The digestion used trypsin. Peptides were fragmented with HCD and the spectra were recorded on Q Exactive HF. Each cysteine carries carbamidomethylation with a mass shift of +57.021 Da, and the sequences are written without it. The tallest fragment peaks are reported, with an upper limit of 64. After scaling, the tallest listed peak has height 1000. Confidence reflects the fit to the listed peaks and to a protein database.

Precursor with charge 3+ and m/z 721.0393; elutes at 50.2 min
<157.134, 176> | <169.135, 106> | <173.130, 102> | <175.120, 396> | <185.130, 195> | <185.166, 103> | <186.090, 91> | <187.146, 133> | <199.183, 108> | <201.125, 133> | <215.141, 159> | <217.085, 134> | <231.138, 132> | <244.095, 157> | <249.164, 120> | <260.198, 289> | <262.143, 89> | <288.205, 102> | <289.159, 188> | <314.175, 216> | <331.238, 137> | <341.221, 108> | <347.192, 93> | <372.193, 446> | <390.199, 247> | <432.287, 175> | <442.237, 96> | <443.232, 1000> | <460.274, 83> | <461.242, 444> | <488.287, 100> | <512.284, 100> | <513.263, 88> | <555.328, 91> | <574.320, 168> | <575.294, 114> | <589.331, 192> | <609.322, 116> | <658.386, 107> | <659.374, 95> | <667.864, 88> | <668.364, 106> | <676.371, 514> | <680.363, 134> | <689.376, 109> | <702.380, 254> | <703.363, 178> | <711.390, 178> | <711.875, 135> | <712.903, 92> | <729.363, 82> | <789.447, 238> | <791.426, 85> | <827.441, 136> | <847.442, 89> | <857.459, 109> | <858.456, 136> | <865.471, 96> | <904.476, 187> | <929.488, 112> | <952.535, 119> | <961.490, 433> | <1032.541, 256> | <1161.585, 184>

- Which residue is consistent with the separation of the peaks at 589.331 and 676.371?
  The two peaks differ by 87.040; this matches serine (S), residue mass 87.032.

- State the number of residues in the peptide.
  The peptide has 21 residues.

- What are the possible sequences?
  - ALELQGVM[Oxidation]AAEAGDLSTALER (98%)

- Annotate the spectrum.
  157.134 a2; 175.120 y1; 185.130 b2; 244.095 internal AGD; 314.175 b3; 488.287 y4; 555.328 b5; 589.331 y5; 676.371 y6; 711.390 b7; 789.447 y7; 858.456 b8; 904.476 y8; 929.488 b9; 961.490 y9; 1032.541 y10; 1161.585 y11

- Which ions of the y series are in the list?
  y1, y4, y5, y6, y7, y8, y9, y10 and y11.

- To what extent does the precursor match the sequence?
  The m/z calculates to 721.0317, so the error is +10.6 ppm.